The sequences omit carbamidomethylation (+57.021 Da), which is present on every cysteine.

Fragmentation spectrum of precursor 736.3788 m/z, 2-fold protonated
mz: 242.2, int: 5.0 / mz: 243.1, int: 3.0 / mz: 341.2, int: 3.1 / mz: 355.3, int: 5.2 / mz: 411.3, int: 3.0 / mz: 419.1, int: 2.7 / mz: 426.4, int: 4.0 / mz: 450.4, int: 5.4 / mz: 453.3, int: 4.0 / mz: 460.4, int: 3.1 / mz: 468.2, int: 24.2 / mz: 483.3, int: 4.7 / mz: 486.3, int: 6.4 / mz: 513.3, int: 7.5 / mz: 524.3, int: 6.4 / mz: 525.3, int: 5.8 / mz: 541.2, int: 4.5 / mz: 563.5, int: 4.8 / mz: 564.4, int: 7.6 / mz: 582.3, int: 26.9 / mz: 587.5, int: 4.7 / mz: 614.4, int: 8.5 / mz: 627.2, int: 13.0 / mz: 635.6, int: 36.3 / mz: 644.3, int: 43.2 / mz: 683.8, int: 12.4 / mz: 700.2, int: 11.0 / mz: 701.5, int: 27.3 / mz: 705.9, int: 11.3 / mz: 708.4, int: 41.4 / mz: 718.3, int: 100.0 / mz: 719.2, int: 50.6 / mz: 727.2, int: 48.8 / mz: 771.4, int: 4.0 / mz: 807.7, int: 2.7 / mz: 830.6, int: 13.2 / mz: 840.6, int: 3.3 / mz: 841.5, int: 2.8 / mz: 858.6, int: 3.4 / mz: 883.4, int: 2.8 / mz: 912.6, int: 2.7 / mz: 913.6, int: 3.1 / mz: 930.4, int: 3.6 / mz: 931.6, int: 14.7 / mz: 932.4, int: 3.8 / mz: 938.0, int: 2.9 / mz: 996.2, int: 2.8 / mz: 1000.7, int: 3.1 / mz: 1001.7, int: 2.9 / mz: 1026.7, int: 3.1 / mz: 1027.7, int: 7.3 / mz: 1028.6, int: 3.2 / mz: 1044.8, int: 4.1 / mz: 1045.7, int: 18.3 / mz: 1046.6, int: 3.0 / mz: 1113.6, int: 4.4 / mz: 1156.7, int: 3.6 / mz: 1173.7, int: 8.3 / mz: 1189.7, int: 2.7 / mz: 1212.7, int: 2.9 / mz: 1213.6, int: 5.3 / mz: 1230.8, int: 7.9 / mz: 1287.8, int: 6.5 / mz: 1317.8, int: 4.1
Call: AINQNTESTSAISK[Label:13C(6)15N(2)]
Conf.: 99%
Mods: a heavy SILAC label on K14
Molecular formula: C53[13C]6H102N16[15N]2O25
Monoisotopic mass: 1470.7405 Da
Error: +1.7 ppm
Protein: Uncharacterized protein (NWMN_0413, A0A0H3KAX8)
Location: 12-25
Taxon: Staphylococcus aureus
Observed mass: 1470.743 Da
Matched peaks: y2+ at 242.2, y3+ at 355.3, y4+ at 426.4, b5-NH3+ at 524.3, y11++ at 587.5, y6+ or a6+ at 614.4, y12-H2O++ at 635.6, y12++ at 644.3, y7+ at 701.5, parent-H2O++ at 727.2, b7+ at 771.4, y8+ at 830.6, b8-H2O+ at 840.6, b8+ at 858.6, y9-H2O+ at 913.6, y9+ at 931.6, y9+ M+1 at 932.4, y10-H2O+ at 1027.7, y10+ at 1045.7, b10+ at 1046.6, y11-NH3+ at 1156.7, y11+ at 1173.7, b12-H2O+ at 1212.7, b12+ at 1230.8, y12+ at 1287.8, b13+ at 1317.8

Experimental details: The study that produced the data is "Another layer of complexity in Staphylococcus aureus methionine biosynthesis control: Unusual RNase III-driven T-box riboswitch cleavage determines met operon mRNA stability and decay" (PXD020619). Source organism: Staphylococcus aureus subsp. aureus str. Newman. Conditions of this sample: strain: Newman; material: cells; medium: chemically defined medium without methionine; treatment: methionine addition after methionine deprivation; dose: 10 mM methionine. Enzyme: trypsin. MS2 resolution: low (0.5 m/z tolerance).